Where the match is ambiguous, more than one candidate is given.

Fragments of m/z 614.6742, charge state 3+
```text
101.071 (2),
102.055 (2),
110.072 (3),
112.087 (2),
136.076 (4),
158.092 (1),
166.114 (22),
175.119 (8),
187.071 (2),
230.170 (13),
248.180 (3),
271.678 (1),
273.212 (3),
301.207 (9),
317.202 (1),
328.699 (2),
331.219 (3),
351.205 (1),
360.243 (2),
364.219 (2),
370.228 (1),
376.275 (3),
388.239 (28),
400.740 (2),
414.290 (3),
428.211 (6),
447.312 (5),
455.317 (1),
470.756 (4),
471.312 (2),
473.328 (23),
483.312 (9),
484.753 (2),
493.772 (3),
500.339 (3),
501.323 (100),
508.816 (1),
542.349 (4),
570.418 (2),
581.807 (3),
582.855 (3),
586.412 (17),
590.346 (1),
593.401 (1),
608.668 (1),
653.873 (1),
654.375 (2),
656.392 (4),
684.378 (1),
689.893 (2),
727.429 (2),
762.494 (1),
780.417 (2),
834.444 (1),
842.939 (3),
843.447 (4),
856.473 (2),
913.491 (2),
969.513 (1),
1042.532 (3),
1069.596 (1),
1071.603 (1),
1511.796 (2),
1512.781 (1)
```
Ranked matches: {"[TMT6plex]-ALQNAEGEVAALN[Deamidated]RR": 0.98}
Chemical formula: C74[13C]4H133N24[15N]O26
Bonds covered: 11 of 14
Protein match: Tropomyosin (A4URH3)
Location: 77-91
Measured neutral mass: 1841.001 Da
Fragment assignments: Q immonium 101.071; E immonium 102.055; R-17 immonium 112.087; y1-17 158.092; y2(2+) 166.114; y1 175.119; tag ion 230.170; a1 273.212; b1 301.207; y2 331.219; y6(2+) 351.205; y7(2+) 400.740; b2 414.290; y9(2+) 493.772; b3 542.349; p-18(3+) 608.668; b4 656.392; y6-17 684.378; b5 727.429; b14(2+) 834.444; b6 856.473; b7 913.491; y9-17 969.513; b8 1042.532; b13 1511.796

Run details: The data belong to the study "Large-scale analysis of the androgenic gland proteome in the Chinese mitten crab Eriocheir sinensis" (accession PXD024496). Species: Eriocheir sinensis. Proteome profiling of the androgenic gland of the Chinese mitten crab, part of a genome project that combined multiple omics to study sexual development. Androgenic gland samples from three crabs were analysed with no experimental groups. Sample details: material: androgenic gland. Digestion enzyme: trypsin. The fragmentation method was HCD, and the measurements were made on Q Exactive HF.